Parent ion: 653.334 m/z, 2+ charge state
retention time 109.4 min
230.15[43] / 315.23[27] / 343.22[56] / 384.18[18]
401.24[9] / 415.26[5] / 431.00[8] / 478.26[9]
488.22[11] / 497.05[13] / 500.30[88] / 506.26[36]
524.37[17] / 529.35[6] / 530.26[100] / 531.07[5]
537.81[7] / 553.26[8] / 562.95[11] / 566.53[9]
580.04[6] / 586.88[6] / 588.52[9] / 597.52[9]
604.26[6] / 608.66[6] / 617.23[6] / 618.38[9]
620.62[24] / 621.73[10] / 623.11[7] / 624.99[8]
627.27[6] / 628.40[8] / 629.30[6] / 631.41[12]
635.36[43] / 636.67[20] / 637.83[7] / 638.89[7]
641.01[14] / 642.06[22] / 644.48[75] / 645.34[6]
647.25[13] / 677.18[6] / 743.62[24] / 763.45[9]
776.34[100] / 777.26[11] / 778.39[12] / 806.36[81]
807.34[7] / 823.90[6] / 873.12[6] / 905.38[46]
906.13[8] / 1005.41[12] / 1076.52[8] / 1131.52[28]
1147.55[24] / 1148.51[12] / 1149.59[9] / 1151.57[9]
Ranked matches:
* [+229.1629]-ANDFEVPER (confidence 99%)
PTMs: a TMT 6/10/11-plex tag on the N-terminus | Theoretical neutral mass: 1304.6564 Da | Intensity explained: 51% | Cleavages seen: 7 of 8 | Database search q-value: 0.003 | Organism: Rattus norvegicus
What each peak is:
315.23,y5^2
384.18,y3-NH3
401.24,y3
415.26,b2
500.30,y4
530.26,b3
531.07,b3 M+1
644.48,precursor-H2O^2
677.18,b4
776.34,y6
777.26,y6 M+1
778.39,a5
806.36,b5
807.34,b5 M+1
905.38,b6
1005.41,y8
1131.52,b8

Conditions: The origin of the sample is Rattus norvegicus. Recorded for this sample: strain: Han Wistar (RjHan:WI); time: 12 weeks on diet; diet: CDAA and CSAA animals mixed in one TMT plex. Digest: trypsin. Mass spectrometer Orbitrap Fusion Lumos, fragmentation CID. MS2 resolution: low (0.5 m/z tolerance).